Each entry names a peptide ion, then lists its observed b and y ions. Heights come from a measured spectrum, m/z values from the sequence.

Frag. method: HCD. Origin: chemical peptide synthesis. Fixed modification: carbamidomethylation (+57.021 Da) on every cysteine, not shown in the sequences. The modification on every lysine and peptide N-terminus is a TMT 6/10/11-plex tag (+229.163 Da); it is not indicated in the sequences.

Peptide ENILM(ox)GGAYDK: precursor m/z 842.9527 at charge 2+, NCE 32
> 359.213 302 = b1
> 376.276 999 = y1
> 473.256 465 = b2
> 491.303 139 = y2
> 586.340 511 = b3
> 654.366 163 = y3
> 699.424 441 = b4
> 725.403 70 = y4
> 839.446 349 = y6
> 846.459 70 = b5
> 903.481 46 = b6
> 986.481 70 = y7
> 1031.539 23 = b8
> 1099.566 46 = y8
> 1309.630 70 = b10

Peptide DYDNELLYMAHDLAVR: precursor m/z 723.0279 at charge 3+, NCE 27
> 175.119 200 = y1
> 274.187 50 = y2
> 345.224 50 = y3
> 355.701 290 = y6++
> 391.219 230 = y7++
> 456.740 280 = y8++
> 458.309 220 = y4
> 508.260 20 = b2
> 538.271 509 = y9++
> 573.336 320 = y5
> 594.813 290 = y10++
> 623.287 140 = b3
> 651.355 130 = y11++
> 710.394 769 = y6
> 715.877 20 = y12++
> 737.330 190 = b4
> 772.898 90 = y13++
> 781.432 859 = y7
> 797.874 120 = b11++
> 855.388 280 = b12++
> 866.373 999 = b5
> 911.930 130 = b13++
> 912.472 799 = y8
> 947.448 170 = b14++
> 979.457 869 = b6
> 996.982 130 = b15++
> 1075.535 799 = y9
> 1092.541 709 = b7
> 1188.619 240 = y10
> 1255.604 200 = b8
> 1301.703 20 = y11
> 1386.645 90 = b9
> 1457.682 100 = b10

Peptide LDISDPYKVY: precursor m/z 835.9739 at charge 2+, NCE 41
> 182.081 20 = y1
> 343.254 200 = b1
> 458.281 999 = b2
> 571.365 180 = b3
> 638.407 160 = y3
> 658.397 160 = b4
> 695.903 120 = b8++
> 745.437 20 = b9++
> 773.424 929 = b5
> 801.471 70 = y4
> 870.477 40 = b6
> 898.524 519 = y5
> 1013.551 20 = y6
> 1033.540 50 = b7
> 1100.583 40 = y7
> 1213.667 20 = y8
> 1328.694 20 = y9

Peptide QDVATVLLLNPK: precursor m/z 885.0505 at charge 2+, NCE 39
> 358.229 140 = b1
> 376.276 150 = y1
> 473.256 509 = b2
> 473.328 999 = y2
> 572.324 210 = b3
> 587.371 210 = y3
> 643.361 190 = b4
> 744.409 210 = b5
> 813.540 60 = y5
> 843.477 230 = b6
> 926.624 60 = y6
> 956.561 260 = b7
> 1025.692 20 = y7
> 1069.646 140 = b8
> 1126.740 20 = y8
> 1182.729 40 = b9
> 1197.777 20 = y9
> 1296.772 40 = b10

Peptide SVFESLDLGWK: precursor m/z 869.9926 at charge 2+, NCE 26
> 317.202 210 = b1
> 376.276 420 = y1
> 416.271 370 = b2
> 562.355 180 = y2
> 563.339 230 = b3
> 619.377 410 = y3
> 692.382 380 = b4
> 732.461 999 = y4
> 779.414 150 = b5
> 847.488 280 = y5
> 892.498 190 = b6
> 960.572 70 = y6
> 1007.525 939 = b7
> 1047.604 260 = y7
> 1120.609 250 = b8
> 1176.646 140 = y8
> 1177.630 220 = b9
> 1323.715 220 = y9
> 1363.710 140 = b10
> 1422.783 90 = y10

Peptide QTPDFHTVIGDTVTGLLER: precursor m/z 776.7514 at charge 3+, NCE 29
> 175.119 65 = y1
> 478.245 521 = b6++
> 528.769 956 = b7++
> 578.303 652 = b8++
> 587.351 65 = y5
> 634.845 717 = b9++
> 663.356 109 = b10++
> 671.356 500 = b4
> 688.399 195 = y6
> 720.870 261 = b11++
> 818.425 239 = b5
> 820.928 195 = b13++
> 829.449 326 = y15++
> 888.515 261 = y8
> 956.504 87 = b16++
> 1003.542 174 = y9
> 1060.563 999 = y10
> 1173.647 739 = y11
> 1272.716 239 = y12
> 1373.763 195 = y13

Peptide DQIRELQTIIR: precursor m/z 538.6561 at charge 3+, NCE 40
> 175.119 999 = y1
> 288.203 120 = y2
> 345.197 400 = b1
> 371.724 170 = b4++
> 401.287 120 = y3
> 436.245 110 = b5++
> 473.256 529 = b2
> 492.787 170 = b6++
> 502.335 310 = y4
> 514.814 40 = y8++
> 556.817 430 = b7++
> 571.356 90 = y9++
> 586.340 190 = b3
> 607.341 689 = b8++
> 630.393 270 = y5
> 635.385 440 = y10++
> 663.883 240 = b9++
> 720.425 100 = b10++
> 743.477 180 = y6
> 872.520 160 = y7
> 1112.626 10 = b7
> 1213.674 30 = b8

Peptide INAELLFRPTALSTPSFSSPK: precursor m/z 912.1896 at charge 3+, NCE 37
> 237.168 10 = y2++
> 343.254 340 = b1
> 376.276 210 = y1
> 457.297 170 = b2
> 473.328 999 = y2
> 489.777 50 = y7++
> 528.334 100 = b3
> 540.300 20 = y8++
> 560.361 220 = y3
> 593.861 190 = b8++
> 647.393 230 = y4
> 657.377 300 = b4
> 692.911 20 = b10++
> 728.430 60 = b11++
> 770.461 270 = b5
> 784.972 50 = b12++
> 794.461 130 = y5
> 828.488 80 = b13++
> 852.978 30 = y14++
> 879.012 140 = b14++
> 881.493 90 = y6
> 883.545 270 = b6
> 926.512 30 = y15++
> 971.054 80 = b16++
> 978.546 400 = y7
> 983.054 40 = y16++
> 1030.613 160 = b7
> 1039.596 70 = y17++
> 1044.588 50 = b17++
> 1079.593 90 = y8
> 1088.104 50 = b18++
> 1104.117 40 = y18++
> 1131.620 80 = b19++
> 1139.636 40 = y19++
> 1166.625 90 = y9
> 1180.147 20 = b20++
> 1186.715 30 = b8
> 1196.657 130 = y20++
> 1279.710 50 = y10
> 1350.747 20 = y11
> 1548.847 60 = y13
> 1655.968 10 = b13
> 1757.016 20 = b14